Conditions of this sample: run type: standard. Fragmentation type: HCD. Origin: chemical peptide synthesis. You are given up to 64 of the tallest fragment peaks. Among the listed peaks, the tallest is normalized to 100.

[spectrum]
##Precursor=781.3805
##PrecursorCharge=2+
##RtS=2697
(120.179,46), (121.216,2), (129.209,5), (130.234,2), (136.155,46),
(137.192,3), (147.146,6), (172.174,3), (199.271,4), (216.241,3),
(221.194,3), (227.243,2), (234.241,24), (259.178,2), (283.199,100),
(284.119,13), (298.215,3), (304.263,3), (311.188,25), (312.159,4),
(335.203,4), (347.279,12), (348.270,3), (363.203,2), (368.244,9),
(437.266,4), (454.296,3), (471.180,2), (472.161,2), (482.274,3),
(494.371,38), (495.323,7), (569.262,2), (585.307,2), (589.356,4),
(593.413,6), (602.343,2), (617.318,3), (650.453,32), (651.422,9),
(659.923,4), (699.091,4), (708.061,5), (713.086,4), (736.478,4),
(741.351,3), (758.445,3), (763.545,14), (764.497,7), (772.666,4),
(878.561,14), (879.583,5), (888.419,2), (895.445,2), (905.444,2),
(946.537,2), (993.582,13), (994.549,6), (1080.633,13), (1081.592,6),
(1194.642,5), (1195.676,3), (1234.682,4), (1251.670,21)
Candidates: {"FYGNSDDIGVFLSK": "60%", "none of these": "40%"}
Matched peaks: 617.318 = y12-H2O++